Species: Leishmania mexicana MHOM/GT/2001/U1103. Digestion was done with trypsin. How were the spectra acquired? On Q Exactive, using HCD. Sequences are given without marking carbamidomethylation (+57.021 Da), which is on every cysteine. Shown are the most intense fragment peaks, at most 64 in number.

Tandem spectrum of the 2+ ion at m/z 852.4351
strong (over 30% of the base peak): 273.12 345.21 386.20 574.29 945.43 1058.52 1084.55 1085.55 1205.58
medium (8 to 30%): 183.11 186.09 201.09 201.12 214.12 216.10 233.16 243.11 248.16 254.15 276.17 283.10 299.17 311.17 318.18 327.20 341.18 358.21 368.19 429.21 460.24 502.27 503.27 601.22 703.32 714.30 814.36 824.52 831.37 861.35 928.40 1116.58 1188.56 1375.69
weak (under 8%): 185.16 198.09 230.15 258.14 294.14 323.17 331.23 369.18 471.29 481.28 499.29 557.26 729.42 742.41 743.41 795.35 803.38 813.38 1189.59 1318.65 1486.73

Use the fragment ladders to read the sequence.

A neutral mass of 1702.856 Da follows from the precursor at m/z 852.4351 with charge 2+.

y series from the C-terminal end, starting value H2O + H+ (19.018):
y2 248.16: +229.14 = a gap consistent with K + T
y3 345.21: +97.05 = P
y4 460.24: +115.03 = D
y5 574.29: +114.05 = N
y6 703.32: +129.03 = E
y7 831.37: +128.05 = Q
y8 945.43: +114.06 = N
y9 1058.52: +113.09 = L/I
y10 1205.58: +147.06 = F
y11 1318.65: +113.07 = L/I
y12 1375.69: +57.04 = G
Delta mass, final y ion to intact peptide (MH+): 328.17 = an open gap

Reading from the N-terminal end, the b series starts at a proton (1.007):
b2 201.12: +200.11 = a gap consistent with L/I + S, or T + V
b4 386.20: +185.08 = a gap consistent with A + N, or G + Q
b5 499.29: +113.09 = L/I

The complement of y 1375.69 lies 128.06 from b 201.12: Q

What the steps support is <200.11>QGLFLNQENDP<229.14>; they leave the rest open. L stands for leucine or isoleucine, which have the same mass.

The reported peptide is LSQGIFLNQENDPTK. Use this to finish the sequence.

The gap of 200.11 is LS, calculated 200.116.
The gap of 229.14 is TK, calculated 229.143.
Its calculated mass is 1702.853 Da, and the precursor gives 1702.856.

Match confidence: near certain, 99%
Explained peaks:
- 183.11: b2-H2O
- 186.09: int QG
- 198.09: int SQ-H2O
- 201.12: b2
- 216.10: int SQ
- 230.15: y2-H2O
- 243.11: int NQ
- 248.16: y2
- 273.12: int SQG
- 299.17: int QGI
- 311.17: b3-H2O
- 318.18: int GIF
- 327.20: y3-H2O
- 345.21: y3
- 358.21: a4
- 368.19: b4-H2O
- 369.18: b4-NH3
- 386.20: b4
- 460.24: y4
- 471.29: a5
- 481.28: b5-H2O
- 499.29: b5
- 557.26: y5-NH3
- 574.29: y5
- 703.32: y6
- 742.41: b7-NH3
- 813.38: y7-H2O
- 814.36: y7-NH3
- 831.37: y7
- 928.40: y8-NH3
- 945.43: y8
- 1058.52: y9
- 1188.56: y10-NH3
- 1205.58: y10
- 1318.65: y11
- 1375.69: y12
- 1486.73: y13-NH3